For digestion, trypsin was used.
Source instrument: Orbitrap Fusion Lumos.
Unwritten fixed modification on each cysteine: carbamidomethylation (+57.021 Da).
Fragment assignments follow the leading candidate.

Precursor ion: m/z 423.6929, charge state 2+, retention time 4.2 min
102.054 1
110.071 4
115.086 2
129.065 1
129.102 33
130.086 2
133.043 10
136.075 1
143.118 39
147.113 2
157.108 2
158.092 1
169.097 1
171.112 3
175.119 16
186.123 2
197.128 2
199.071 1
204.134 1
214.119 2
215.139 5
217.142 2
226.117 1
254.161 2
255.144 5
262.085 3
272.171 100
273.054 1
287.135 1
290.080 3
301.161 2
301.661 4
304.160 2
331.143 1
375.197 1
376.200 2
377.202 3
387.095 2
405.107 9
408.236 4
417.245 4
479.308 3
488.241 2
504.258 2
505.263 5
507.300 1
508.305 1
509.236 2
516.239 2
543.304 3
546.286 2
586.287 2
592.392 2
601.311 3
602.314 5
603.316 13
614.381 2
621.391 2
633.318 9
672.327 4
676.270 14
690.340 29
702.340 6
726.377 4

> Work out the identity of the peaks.
y1 +R = 175.12 | y2 +P = 272.17 | y4 +ED = 516.24 | y5 +C = 676.27 | b2 +GI = 171.11 | b3 +C = 331.14 | y1-H2O = 157.11 | y1-NH3 = 158.09 | y2-H2O = 254.16 | y2-NH3 = 255.14 | a2 = 143.12 | int(CE-CO) = 262.09 | int(CE) = 290.08 | int(CED-H2O) = 387.10 | int(CED) = 405.11 | immonium E = 102.05 | immonium C(cam) = 133.04

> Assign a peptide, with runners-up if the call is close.
GICEDPR
Reliability: 85%

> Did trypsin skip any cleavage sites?
None.

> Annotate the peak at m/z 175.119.
The peak at m/z 175.119 is the ion y1, which here means the last residue (R), charge 1+.

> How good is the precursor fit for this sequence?
The mass error is +1.3 ppm, as the calculated m/z is 423.6924.